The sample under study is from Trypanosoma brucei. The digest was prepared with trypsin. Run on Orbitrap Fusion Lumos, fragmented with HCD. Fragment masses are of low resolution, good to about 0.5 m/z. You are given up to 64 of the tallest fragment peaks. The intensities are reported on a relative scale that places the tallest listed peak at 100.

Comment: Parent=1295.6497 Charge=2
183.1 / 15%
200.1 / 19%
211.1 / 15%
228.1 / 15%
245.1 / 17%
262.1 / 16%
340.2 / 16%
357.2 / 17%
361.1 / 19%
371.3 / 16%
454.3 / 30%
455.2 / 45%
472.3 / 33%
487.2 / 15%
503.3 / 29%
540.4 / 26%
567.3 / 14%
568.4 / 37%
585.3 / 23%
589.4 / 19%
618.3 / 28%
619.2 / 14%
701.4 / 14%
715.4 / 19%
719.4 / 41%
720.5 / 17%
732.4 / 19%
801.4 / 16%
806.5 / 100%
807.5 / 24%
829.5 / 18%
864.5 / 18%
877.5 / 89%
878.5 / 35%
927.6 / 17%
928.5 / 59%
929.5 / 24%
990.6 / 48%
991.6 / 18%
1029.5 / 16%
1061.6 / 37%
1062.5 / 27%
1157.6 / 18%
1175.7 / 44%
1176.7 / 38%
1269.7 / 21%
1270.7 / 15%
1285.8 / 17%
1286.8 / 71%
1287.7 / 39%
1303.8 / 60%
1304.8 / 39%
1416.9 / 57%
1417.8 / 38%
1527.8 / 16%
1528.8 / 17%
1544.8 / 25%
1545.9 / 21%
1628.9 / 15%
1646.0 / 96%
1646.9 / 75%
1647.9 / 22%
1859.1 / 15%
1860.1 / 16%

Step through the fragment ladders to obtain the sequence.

A neutral mass of 2589.285 Da follows from the precursor at m/z 1295.6497 with charge 2+.

For the y series, read from the C-terminus and start from water plus a proton (19.018):
y ion 503.3: +484.3 = a gap, left open
y ion 618.3: +115.0 = D
y ion 719.4: +101.1 = T
y ion 806.5: +87.1 = S
y ion 877.5: +71.0 = A
y ion 990.6: +113.1 = L/I
y ion 1061.6: +71.0 = A
y ion 1175.7: +114.1 = N
y ion 1303.8: +128.1 = K/Q
y ion 1416.9: +113.1 = L/I
y ion 1544.8: +127.9 = K/Q
y ion 1646.0: +101.2 = T
y ion 1859.1: +213.1 = a gap that fits G + R, or N + V (order open)
Going from the last y ion to the whole peptide (MH+): 731.2 = a gap, left open

b ions read from the N-terminal end; the starting point is a proton (1.007):
b2 228.1: +227.1 = a gap that fits A + R, or K/Q + V, or L/I + N (order open)
b3 357.2: +129.1 = E
b4 472.3: +115.1 = D
b5 585.3: +113.0 = L/I
b6 732.4: +147.1 = possibly F, or M(+15.99)

What the steps support is [gap 227.1]EDL[gap 147.1][gap 213.1]T(K/Q)L(K/Q)NALASTD[gap 484.3]; they leave the rest open. Mass does not tell L from I, so L stands for either.

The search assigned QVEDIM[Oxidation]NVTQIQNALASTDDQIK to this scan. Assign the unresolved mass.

QV accounts for the 227.1 gap (calc. 227.127).
M[Oxidation] accounts for the 147.1 gap (calc. 147.035).
NV accounts for the 213.1 gap (calc. 213.111).
DQIK accounts for the 484.3 gap (calc. 484.265).
Calculated mass 2589.259 Da; observed 2589.285 Da.

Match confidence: 99%
Explained peaks: 200.1 [a2], 211.1 [b2-NH3], 228.1 [b2], 340.2 [b3-NH3], 357.2 [b3], 371.3 [y3-NH3], 454.3 [b4-H2O], 455.2 [b4-NH3], 472.3 [b4], 503.3 [y4], 567.3 [b5-H2O], 568.4 [b5-NH3], 585.3 [b5], 618.3 [y5], 619.2 [y5 isotope], 701.4 [y6-H2O], 715.4 [b6-NH3], 719.4 [y6], 720.5 [y6 isotope], 732.4 [b6], 806.5 [y7], 807.5 [y7 isotope], 829.5 [b7-NH3], 877.5 [y8], 878.5 [y8 isotope], 927.6 [b8-H2O], 928.5 [b8-NH3], 929.5 [b8-NH3 isotope], 990.6 [y9], 991.6 [y9 isotope], 1029.5 [b9-NH3], 1061.6 [y10], 1062.5 [y10 isotope], 1157.6 [b10-NH3], 1175.7 [y11], 1176.7 [y11 isotope], 1269.7 [b11-H2O], 1270.7 [b11-H2O isotope], 1285.8 [y12-H2O], 1286.8 [precursor-H2O^2+], 1303.8 [y12], 1304.8 [y12 isotope], 1416.9 [y13], 1417.8 [y13 isotope], 1527.8 [y14-NH3], 1528.8 [y14-NH3 isotope], 1544.8 [y14], 1545.9 [y14 isotope], 1628.9 [y15-NH3], 1646.0 [y15], 1646.9 [y15 isotope], 1859.1 [y17], 1860.1 [y17 isotope]